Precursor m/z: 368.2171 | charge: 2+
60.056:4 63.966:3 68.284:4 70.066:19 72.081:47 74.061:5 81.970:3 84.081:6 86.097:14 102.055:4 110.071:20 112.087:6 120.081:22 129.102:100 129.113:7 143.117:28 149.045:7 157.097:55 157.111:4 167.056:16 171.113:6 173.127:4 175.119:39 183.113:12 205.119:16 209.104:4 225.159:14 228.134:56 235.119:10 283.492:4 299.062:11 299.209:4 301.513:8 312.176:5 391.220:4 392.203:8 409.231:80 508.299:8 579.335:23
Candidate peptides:
- GVAVPHR 99%
PTMs: none
Formula: C32H54N12O8
Calculated monoisotopic mass: 734.4188 Da
Precursor error: +1.2 ppm
Intensity explained: 76%
Bond coverage: 5 of 6
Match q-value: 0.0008
Interpreted peaks:
m/z 70.066: P immonium
m/z 72.081: V immonium
m/z 110.071: H immonium
m/z 112.087: R-NH3 immonium
m/z 129.102: a2
m/z 129.113: R immonium
m/z 143.117: internal VA-CO
m/z 157.097: b2
m/z 171.113: internal VA
m/z 175.119: y1
m/z 228.134: b3
m/z 235.119: internal PH
m/z 312.176: y2
m/z 391.220: y3-H2O
m/z 392.203: y3-NH3
m/z 409.231: y3
m/z 508.299: y4
m/z 579.335: y5

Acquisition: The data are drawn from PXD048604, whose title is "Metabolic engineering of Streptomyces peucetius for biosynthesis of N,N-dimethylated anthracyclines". Species: Streptomyces peucetius subsp. caesius. Enzyme used for proteolysis: trypsin. MS/MS on Q Exactive HF, fragmentation by HCD.